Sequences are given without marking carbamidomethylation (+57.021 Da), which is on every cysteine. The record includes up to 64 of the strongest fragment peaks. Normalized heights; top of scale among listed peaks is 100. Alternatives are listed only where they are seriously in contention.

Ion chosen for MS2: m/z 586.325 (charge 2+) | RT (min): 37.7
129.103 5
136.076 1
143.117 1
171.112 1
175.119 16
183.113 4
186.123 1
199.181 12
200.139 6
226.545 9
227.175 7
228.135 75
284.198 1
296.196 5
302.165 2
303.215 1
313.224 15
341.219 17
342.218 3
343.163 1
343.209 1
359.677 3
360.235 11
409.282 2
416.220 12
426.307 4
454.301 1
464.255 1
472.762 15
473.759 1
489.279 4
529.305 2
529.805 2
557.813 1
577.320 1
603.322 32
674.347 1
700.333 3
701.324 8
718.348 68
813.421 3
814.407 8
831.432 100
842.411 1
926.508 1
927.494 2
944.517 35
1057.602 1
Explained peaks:
143.117: GL-CO internal
171.112: GL internal
175.119: y1
186.123: GK internal
199.181: LL-CO internal
200.139: a3
227.175: LL internal
228.135: b3
284.198: GLL internal
302.165: y5(2+)
303.215: y2
313.224: a4
341.219: b4
343.163: LDN internal
343.209: y3-NH3
359.677: y6(2+)
360.235: y3
416.220: y7(2+)
426.307: a5
454.301: b5
472.762: y8(2+)
489.279: y4
529.305: y9(2+)
529.805: y9(2+) 13C
557.813: y10(2+)
577.320: precursor-H2O(2+)
603.322: y5
700.333: y6-H2O
701.324: y6-NH3
718.348: y6
813.421: y7-H2O
814.407: y7-NH3
831.432: y7
926.508: y8-H2O
927.494: y8-NH3
944.517: y8
1057.602: y9
Assignment: GGLLLDNEGKR, probability 0.99
PTMs: none | Theoretical neutral mass: 1170.6357 Da | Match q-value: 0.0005 | Observed mass: 1170.635 Da | Peptide ends: one end was not made by the enzyme

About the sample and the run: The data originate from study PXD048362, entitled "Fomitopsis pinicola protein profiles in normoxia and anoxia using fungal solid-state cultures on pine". Species: Fomitopsis pinicola. Enzyme used for proteolysis: trypsin. The measurements were made on Orbitrap Exploris 480.